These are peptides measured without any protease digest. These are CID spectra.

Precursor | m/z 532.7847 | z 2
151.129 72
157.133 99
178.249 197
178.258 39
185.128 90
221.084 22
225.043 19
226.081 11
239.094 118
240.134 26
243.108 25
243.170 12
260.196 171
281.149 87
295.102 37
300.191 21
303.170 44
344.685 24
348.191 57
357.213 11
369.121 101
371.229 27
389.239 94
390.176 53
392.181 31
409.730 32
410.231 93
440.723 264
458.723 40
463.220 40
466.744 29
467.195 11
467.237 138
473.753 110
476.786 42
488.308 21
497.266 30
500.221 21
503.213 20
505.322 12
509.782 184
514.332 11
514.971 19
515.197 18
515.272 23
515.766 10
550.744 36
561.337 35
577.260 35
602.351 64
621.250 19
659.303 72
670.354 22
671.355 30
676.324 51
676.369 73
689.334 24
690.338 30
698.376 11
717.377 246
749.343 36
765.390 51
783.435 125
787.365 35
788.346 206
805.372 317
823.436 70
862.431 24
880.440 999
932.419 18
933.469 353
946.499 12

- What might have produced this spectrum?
  ALYDNVEKL
Confidence: 99%

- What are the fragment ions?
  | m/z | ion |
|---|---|
| 260.196 | y2 |
| 389.239 | y3 |
| 488.308 | y4 |
| 602.351 | y5 |
| 717.377 | y6 |
| 880.440 | y7 |
| 440.723 | y7++ |
| 497.266 | y8++ |
| 185.128 | b2 |
| 348.191 | b3 |
| 463.220 | b4 |
| 577.260 | b5 |
| 676.324 | b6 |
| 805.372 | b7 |
| 933.469 | b8 |
| 467.237 | b8++ |
| 243.170 | y2-NH3 |
| 371.229 | y3-H2O |
| 862.431 | y7-H2O |
| 659.303 | b6-NH3 |
| 787.365 | b7-H2O |
| 788.346 | b7-NH3 |
| 458.723 | b8-NH3++ |
| 157.133 | a2 |
| 357.213 | internal VEK |
| 392.181 | internal LYD |